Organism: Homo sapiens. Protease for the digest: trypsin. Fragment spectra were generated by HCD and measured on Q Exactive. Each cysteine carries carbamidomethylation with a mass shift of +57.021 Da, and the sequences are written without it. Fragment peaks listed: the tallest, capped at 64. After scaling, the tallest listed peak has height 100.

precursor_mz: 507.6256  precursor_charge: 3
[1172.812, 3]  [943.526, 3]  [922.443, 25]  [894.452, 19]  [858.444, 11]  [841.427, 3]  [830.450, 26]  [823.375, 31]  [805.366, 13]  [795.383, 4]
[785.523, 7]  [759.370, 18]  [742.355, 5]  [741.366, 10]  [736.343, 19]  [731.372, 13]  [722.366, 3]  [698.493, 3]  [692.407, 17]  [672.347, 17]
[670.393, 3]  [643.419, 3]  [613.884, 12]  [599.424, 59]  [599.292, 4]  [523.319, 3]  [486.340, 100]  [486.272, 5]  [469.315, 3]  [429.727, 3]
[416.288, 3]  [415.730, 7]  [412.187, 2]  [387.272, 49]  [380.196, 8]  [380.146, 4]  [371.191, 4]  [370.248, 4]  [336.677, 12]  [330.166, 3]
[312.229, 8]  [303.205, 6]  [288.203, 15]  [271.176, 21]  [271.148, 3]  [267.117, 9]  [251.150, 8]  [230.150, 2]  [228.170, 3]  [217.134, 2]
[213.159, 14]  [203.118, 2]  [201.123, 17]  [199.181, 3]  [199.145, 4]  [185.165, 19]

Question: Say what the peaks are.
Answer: 288.203 (y2 +LR); 387.272 (y3 +V); 486.340 (y4 +V); 599.424 (y5 +I); 698.493 (y6 +V); 785.523 (y7 +S); 613.884 (y11++); 736.343 (b6); 823.375 (b7 +S); 412.187 (b7++); 922.443 (b8 +V); 271.176 (y2-NH3); 370.248 (y3-NH3); 469.315 (y4-NH3); 672.347 (b6-CH4SO); 805.366 (b7-H2O); 858.444 (b8-CH4SO); 267.117 (a2); 380.196 (a3); 795.383 (a7); 894.452 (a8); 185.165 (int(VI-CO)); 199.145 (int(VV)); 213.159 (int(VI)); 312.229 (int(VIV))

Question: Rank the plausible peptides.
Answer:
#1 M[+15.9949]FLRGDSVIVVLR: 0.99